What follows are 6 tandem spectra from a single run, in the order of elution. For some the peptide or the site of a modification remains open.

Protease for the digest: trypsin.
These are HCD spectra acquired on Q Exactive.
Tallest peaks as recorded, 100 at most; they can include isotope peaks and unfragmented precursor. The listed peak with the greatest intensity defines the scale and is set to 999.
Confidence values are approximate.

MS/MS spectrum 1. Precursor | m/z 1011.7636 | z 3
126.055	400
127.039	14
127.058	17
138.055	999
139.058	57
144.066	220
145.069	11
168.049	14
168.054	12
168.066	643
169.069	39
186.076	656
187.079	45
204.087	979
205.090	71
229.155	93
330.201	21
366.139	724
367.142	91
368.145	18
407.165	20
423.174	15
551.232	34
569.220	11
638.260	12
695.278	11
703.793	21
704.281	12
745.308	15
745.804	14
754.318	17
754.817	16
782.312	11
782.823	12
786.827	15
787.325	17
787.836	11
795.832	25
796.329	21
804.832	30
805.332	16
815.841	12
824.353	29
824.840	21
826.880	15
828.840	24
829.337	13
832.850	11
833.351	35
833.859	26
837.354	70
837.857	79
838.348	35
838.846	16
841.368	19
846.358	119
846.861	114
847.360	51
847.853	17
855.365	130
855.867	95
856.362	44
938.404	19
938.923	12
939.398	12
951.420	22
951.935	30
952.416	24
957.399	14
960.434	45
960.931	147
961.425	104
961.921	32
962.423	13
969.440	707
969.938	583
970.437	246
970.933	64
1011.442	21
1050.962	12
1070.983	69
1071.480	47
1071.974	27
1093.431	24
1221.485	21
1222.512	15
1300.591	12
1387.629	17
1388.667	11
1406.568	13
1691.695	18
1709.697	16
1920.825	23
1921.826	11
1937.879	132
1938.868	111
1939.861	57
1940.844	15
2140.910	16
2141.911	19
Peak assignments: none made
Candidates: unidentified

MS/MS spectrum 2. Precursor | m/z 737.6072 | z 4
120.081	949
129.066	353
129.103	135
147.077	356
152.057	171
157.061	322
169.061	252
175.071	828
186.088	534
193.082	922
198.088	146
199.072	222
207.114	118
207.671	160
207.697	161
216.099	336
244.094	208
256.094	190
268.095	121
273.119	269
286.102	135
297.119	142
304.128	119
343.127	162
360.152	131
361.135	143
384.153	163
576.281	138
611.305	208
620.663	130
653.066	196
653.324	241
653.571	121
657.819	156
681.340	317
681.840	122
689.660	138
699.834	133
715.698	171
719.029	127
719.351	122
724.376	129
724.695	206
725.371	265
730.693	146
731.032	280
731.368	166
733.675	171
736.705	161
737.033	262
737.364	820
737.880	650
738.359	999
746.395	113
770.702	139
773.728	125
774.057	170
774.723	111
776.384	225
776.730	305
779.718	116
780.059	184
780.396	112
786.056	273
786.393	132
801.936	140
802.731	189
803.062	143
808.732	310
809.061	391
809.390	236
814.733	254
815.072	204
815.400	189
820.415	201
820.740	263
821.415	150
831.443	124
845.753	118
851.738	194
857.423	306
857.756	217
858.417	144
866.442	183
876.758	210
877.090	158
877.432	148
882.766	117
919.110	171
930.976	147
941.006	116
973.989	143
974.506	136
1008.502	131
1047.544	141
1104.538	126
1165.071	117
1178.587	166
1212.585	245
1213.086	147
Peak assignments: none made
Candidates: unidentified

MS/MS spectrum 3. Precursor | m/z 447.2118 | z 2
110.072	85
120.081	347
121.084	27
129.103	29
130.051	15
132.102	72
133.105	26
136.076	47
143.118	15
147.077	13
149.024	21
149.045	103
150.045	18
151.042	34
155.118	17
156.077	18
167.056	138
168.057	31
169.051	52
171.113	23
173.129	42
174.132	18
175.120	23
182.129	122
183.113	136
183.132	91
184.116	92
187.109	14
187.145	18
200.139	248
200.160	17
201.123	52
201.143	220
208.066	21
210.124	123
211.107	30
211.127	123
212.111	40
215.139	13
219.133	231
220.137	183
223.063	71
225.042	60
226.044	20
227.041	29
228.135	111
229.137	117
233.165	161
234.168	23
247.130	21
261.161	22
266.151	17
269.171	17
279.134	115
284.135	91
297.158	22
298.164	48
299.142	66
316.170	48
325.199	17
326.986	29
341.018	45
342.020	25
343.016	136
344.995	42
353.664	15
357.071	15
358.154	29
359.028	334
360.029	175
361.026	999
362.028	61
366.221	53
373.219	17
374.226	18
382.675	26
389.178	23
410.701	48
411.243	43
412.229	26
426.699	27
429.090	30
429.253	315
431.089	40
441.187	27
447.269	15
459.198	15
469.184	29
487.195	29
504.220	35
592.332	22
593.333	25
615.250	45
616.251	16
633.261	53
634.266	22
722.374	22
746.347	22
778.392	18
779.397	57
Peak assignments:
110.072 immonium H
120.081 immonium F
121.084 immonium F 13C
130.051 y1-NH3
136.076 immonium Y
147.077 y1
233.165 a2
234.168 a2 13C
261.161 b2
284.135 y2
487.195 y4-NH3
504.220 y4
615.250 y5-H2O
616.251 y5-H2O 13C
633.261 y5
634.266 y5 13C
746.347 y6
Candidates:
  FLEGYHQ (likely)

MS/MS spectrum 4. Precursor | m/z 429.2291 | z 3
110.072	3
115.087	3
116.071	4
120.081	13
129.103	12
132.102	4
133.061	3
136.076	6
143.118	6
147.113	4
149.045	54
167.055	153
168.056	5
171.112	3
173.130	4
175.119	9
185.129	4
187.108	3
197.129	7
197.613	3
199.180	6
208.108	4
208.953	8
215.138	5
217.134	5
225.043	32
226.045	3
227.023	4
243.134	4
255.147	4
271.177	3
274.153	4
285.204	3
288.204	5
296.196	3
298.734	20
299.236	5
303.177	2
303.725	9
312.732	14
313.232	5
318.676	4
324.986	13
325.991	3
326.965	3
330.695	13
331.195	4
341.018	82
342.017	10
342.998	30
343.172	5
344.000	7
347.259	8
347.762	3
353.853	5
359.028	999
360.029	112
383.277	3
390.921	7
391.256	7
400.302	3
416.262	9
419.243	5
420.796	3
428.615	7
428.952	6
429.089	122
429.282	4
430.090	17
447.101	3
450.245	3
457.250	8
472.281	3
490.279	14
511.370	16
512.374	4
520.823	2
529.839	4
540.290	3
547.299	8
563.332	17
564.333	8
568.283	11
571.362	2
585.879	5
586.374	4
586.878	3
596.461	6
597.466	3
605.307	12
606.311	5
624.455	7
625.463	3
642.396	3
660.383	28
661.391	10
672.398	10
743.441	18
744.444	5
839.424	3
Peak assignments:
175.119 y1
271.177 y2-NH3
288.204 y2
343.172 b3
419.243 y3
490.279 y4
540.290 a5
568.283 b5
605.307 y5
606.311 y5 13C
Candidates:
  GREPQLDAMLR (probable)
Elemental formula: C53H92N18O17S

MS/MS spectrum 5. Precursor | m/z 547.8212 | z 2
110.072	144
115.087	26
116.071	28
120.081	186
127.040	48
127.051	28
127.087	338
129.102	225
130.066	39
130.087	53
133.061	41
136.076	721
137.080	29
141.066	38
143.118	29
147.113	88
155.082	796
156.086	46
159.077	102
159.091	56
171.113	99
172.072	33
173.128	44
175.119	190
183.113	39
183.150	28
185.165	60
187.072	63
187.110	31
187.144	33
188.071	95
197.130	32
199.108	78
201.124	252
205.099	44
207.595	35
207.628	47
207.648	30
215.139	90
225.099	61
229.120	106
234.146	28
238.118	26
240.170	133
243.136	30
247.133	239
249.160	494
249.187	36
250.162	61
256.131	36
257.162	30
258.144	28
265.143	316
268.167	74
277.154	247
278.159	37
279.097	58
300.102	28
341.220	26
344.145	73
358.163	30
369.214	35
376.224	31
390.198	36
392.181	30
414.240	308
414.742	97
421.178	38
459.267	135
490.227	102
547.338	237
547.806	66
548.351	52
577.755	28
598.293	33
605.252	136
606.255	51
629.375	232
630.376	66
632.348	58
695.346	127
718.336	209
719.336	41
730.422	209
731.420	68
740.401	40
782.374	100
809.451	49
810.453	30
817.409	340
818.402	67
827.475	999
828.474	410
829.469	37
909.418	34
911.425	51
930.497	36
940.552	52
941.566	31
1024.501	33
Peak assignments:
127.087 a2
155.082 b2
156.086 b2 13C
175.119 y1
238.118 int(PTG-H2O)
240.170 a3
256.131 int(PTG)
257.162 y2-NH3
268.167 b3
369.214 int(IPTG)
414.240 y9 2+
414.742 y9 2+ 13C
459.267 y5
629.375 y7
630.376 y7 13C
730.422 y8
731.420 y8 13C
827.475 y9
828.474 y9 13C
940.552 y10
Candidates:
  GPIPTGIGAGVR (probable)
Elemental formula: C48H83N15O14

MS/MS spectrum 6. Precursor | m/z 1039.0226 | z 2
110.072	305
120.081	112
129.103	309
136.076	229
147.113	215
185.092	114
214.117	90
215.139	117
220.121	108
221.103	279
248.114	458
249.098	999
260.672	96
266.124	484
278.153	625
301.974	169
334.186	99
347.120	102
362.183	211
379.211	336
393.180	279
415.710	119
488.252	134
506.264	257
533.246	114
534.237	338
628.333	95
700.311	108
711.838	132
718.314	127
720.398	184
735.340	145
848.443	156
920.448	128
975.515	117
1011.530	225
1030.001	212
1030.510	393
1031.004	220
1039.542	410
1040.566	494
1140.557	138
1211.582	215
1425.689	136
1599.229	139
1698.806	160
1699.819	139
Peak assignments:
110.072 immonium H
129.103 y1-H2O
136.076 immonium Y
147.113 y1
215.139 int(TL)
248.114 b2-H2O
249.098 b2-NH3
266.124 b2
278.153 y2
362.183 b3-NH3
379.211 b3
393.180 y3
488.252 y4-H2O
506.264 y4
533.246 b5-H2O
534.237 b5-NH3
720.398 y6
735.340 b7-H2O
848.443 y7
920.448 b9-NH3
1011.530 y8
1030.001 p-H2O 2+
1030.510 p-NH3 2+
1031.004 p-NH3 2+ 13C
1140.557 y9
1211.582 y10
1698.806 y15
1699.819 y15 13C
Candidates:
  QHIGDTTLAEYQTIIDMK (confident)
Elemental formula: C90H145N23O31S